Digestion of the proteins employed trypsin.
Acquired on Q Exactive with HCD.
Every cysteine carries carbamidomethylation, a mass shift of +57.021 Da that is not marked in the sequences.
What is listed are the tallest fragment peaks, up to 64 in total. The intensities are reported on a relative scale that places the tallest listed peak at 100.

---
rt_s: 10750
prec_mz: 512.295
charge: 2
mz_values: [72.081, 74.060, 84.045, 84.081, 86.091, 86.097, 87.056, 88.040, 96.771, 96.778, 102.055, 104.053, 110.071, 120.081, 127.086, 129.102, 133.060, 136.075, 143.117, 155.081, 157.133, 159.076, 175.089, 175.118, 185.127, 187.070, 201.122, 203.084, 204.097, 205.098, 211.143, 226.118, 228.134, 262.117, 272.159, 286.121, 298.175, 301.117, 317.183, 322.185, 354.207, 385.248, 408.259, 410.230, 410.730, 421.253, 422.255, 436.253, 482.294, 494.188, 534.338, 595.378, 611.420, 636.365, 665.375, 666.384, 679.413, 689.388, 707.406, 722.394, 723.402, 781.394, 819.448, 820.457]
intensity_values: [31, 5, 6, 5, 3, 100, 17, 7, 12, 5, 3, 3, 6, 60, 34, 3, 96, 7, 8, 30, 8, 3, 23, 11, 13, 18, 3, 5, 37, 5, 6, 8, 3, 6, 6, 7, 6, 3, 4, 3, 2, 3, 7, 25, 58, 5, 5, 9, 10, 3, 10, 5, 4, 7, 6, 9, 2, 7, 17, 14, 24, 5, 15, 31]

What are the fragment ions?
133.060 -> y1 +N | 204.097 -> y2 +A | 317.183 -> y3 +L | 155.081 -> b2 +GP | 226.118 -> b3 +A | 436.253 -> b5 +PL | 636.365 -> b7 +SL | 707.406 -> b8 +A | 187.070 -> y2-NH3 | 127.086 -> a2 | 408.259 -> a5 | 679.413 -> a8 | 157.133 -> int(LA-CO) | 185.127 -> int(LA) | 201.122 -> int(LS) | 211.143 -> int(PL) | 272.159 -> int(SLA) | 298.175 -> int(PLS) | 482.294 -> int(PLSLA) | 595.378 -> int(PLSLAL) | 86.097 -> immonium L/I | 87.056 -> immonium N | 205.098 -> y2 isotope

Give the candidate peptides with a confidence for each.
GPAPLSLALAN
How sure: high

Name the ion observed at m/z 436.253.
At m/z 436.253 the ion is b5, which denotes the first 5 residues (GPAPL), charge 1+.